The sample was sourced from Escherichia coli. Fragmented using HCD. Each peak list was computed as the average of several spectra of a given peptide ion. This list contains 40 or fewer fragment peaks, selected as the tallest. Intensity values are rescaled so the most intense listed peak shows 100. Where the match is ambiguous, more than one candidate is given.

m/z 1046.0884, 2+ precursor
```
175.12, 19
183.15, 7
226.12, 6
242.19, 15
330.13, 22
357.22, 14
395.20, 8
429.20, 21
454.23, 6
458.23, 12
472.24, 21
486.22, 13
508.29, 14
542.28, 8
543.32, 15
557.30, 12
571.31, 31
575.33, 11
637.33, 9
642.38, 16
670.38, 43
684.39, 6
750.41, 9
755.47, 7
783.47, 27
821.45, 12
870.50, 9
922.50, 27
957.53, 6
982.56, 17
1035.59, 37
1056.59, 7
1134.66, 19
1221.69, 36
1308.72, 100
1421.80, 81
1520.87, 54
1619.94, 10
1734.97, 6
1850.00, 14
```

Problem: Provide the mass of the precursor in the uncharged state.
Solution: 2090.162 Da, where the mass equals 2 times (m/z − 1.00728).

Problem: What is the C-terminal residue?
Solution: Residue: arginine (R).

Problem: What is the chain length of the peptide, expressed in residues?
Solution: A total of 19 residues.

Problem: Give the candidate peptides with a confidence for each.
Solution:
1. LKDDVVISSVITALELGYR (confidence 0.99)

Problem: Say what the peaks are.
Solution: 175.12 y(1) | 395.20 y(3) | 508.29 y(4) | 637.33 y(5) | 750.41 y(6) | 821.45 y(7) | 922.50 y(8) | 1035.59 y(9) | 1134.66 y(10) | 1221.69 y(11) | 1308.72 y(12) | 1421.80 y(13) | 1520.87 y(14) | 1619.94 y(15) | 1734.97 y(16) | 1850.00 y(17) | 242.19 b(2) | 357.22 b(3) | 472.24 b(4) | 571.31 b(5) | 670.38 b(6) | 783.47 b(7) | 870.50 b(8) | 957.53 b(9) | 1056.59 b(10) | 454.23 b(4)-18 | 543.32 a(5) | 642.38 a(6) | 755.47 a(7) | 330.13 internal DDV | 429.20 internal DDVV | 458.23 internal KDDV

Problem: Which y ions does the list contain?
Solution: y1, y3, y4, y5, y6, y7, y8, y9, y10, y11, y12, y13, y14, y15, y16 and y17.

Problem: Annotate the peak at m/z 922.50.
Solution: m/z 922.50 is labelled y(8), which refers to the last 8 residues (TALELGYR), charge 1+.